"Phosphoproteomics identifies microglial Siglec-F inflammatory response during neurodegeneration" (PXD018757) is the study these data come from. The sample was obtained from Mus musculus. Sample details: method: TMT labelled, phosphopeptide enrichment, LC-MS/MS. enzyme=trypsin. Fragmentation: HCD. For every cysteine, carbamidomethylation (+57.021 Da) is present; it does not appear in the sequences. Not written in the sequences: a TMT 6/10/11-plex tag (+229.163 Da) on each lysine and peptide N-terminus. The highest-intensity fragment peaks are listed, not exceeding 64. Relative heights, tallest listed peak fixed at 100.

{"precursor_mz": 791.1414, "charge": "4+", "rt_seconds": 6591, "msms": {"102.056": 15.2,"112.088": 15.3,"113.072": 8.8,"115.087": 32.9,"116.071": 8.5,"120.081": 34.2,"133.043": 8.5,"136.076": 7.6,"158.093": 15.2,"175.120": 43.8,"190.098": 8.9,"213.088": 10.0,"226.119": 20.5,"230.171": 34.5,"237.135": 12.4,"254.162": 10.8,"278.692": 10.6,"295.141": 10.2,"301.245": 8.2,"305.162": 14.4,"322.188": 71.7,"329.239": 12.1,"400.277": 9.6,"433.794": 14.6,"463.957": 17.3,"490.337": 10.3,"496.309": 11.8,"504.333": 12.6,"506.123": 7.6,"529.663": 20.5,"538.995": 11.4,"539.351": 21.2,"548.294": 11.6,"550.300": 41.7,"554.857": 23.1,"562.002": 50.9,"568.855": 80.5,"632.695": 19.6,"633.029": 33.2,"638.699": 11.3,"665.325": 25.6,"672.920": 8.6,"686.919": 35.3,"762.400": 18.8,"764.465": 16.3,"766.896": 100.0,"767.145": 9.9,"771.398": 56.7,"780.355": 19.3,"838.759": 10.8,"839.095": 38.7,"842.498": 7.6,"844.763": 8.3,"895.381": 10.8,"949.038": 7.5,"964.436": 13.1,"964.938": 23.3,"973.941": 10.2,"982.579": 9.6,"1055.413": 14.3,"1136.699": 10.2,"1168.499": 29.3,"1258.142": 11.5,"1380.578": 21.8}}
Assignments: 568.855 b8^2+, 322.188 y2, 175.120 y1, 550.300 y4, 686.919 b10-NH3^2+, 230.171 whole tag, 120.081 imm(F), 1168.499 y9, 665.325 y5, 964.938 y16-H3PO4^2+ M+1, 1380.578 y11, 539.351 b3-NH3, 226.119 y3^2+, 780.355 y6, 463.957 b10^3+, 764.465 b5-NH3, 112.088 imm(R-NH3), 102.056 imm(E), 158.093 y1-NH3, 305.162 y2-NH3, 1055.413 y8, 964.436 y16-H3PO4^2+, 504.333 b7^2+, 329.239 b1, 496.309 b11^3+, 538.995 b12^3+, 895.381 y7, 254.162 RP internal, 278.692 b3^2+, 1136.699 b8, 213.088 PD internal, 400.277 b2, 133.043 imm(C(cam)), 301.245 a1, 506.123 CDDD internal, 842.498 b13-H3PO4^2+
Proposed sequence: VARPQILEPRPQS[+79.9663]PDLCDDDVEFR [0.99]
Mods: phosphorylation on S13; Elemental formula: C130[13C]4H215N37[15N]O46PS; Precursor error: +4.7 ppm; Explained intensity: 57%; Bond coverage: 18 of 23; Taxon: Mus musculus; Measured neutral mass: 3160.536 Da; Residues the ladder does not order: P4-L7, P9-R10, P14-D15